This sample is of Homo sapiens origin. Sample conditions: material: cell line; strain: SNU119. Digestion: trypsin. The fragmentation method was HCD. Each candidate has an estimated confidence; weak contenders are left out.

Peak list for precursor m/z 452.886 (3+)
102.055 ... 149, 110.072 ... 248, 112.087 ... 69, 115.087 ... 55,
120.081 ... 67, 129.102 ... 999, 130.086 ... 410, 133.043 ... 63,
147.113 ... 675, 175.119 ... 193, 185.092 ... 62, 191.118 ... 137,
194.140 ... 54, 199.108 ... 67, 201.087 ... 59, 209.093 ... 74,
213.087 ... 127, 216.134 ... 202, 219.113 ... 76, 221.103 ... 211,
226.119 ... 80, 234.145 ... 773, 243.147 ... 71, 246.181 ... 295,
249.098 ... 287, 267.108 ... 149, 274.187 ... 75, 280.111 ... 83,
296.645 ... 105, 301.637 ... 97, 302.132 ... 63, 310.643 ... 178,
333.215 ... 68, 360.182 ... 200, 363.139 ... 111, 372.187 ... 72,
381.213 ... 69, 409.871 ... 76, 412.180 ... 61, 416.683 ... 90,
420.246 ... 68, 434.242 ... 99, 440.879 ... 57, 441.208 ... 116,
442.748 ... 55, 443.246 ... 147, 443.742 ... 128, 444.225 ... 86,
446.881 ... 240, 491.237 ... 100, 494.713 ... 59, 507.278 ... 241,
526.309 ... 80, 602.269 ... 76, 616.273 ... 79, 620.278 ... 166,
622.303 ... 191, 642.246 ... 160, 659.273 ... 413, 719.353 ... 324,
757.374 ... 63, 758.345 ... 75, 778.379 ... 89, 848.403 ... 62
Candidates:
* EHNKEPDSSVSK (prob. 0.99)
Monoisotopic mass: 1355.6317 Da; Share of listed intensity explained: 62%; Protein match: Splicing regulatory glutamine/lysine-rich protein 1 (SREK1, Q8WXA9); Position in protein: 462-473; Observed mass: 1355.636 Da; Stretches of unproven order: N3-K4
Assigned peaks: 147.113 y1 | 234.145 y2 | 333.215 y3 | 420.246 y4 | 507.278 y5 | 622.303 y6 | 719.353 y7 | 360.182 y7 2+ | 848.403 y8 | 409.871 y11 3+ | 267.108 b2 | 129.102 y1-H2O | 130.086 y1-NH3 | 216.134 y2-H2O | 249.098 b2-H2O | 363.139 b3-H2O | 491.237 b4-H2O | 620.278 b5-H2O | 310.643 b5-H2O 2+ | 416.683 b7-H2O 2+ | 102.055 a1 | 446.881 precursor-H2O 3+ | 185.092 internal PD-CO | 213.087 internal PD | 243.147 internal NK | 372.187 internal NKE | 110.072 imm(H)